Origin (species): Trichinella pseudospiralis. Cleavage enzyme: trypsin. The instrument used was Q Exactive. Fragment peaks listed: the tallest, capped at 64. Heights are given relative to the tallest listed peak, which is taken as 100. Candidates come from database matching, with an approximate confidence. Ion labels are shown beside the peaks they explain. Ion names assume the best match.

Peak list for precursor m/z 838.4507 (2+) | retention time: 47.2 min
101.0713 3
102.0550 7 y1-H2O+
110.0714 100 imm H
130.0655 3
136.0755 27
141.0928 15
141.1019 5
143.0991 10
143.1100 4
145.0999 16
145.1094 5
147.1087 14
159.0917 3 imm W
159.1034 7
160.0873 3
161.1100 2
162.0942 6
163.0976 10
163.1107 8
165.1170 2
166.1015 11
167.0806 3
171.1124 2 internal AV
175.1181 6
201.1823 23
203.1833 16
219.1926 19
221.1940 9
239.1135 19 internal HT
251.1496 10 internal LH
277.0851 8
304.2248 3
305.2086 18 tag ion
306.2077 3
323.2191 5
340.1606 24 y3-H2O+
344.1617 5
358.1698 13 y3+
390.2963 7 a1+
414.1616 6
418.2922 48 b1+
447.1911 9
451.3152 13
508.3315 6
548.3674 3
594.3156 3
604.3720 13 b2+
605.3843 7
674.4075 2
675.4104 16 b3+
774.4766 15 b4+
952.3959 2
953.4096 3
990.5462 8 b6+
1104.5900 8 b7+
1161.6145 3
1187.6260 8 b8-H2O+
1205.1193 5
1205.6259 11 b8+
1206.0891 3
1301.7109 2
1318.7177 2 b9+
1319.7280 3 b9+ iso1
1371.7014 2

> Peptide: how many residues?
The peptide is 12 residues long.

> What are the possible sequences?
* (itraq8)-IWAVTDNTLHTT (very high, 99%)